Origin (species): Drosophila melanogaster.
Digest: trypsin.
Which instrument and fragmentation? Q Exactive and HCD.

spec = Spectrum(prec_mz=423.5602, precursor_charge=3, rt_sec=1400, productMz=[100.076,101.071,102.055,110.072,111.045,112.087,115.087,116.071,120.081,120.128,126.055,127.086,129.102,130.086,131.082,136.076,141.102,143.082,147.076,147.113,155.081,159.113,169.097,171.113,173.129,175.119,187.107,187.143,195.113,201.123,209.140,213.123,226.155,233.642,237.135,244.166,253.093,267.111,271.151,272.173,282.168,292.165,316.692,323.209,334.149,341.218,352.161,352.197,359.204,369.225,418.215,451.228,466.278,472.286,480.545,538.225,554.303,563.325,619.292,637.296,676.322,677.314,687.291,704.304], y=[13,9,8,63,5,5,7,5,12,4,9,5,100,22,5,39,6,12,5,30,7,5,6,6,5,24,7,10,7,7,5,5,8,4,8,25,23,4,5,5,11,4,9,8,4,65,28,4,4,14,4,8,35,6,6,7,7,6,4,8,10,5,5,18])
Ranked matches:
* VDHVADYKPPK (prob. 99%)
Modified residues: none; Calculated monoisotopic mass: 1267.6561 Da; Error: +2.1 ppm; Cleavages seen: 7 of 10; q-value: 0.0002; Source protein: RNA-binding motif protein, X-linked 2 (cg10466, Q9VIS0); Location: 107-117; Species: Drosophila melanogaster; Precursor neutral mass: 1267.659 Da; Order not shown by the fragments: V1-D2, A5-D6, Y7-K8
Peak annotations: immonium H (110.07) | y1-H2O (129.10) | y1-NH3 (130.09) | immonium Y (136.08) | y1 (147.11) | y3(2+) (171.11) | a2 (187.11) | y2-H2O (226.16) | y2 (244.17) | y5(2+) (316.69) | y3-H2O (323.21) | b3-H2O (334.15) | y3 (341.22) | b3 (352.16) | y9(3+) (352.20) | b4 (451.23) | b6 (637.30)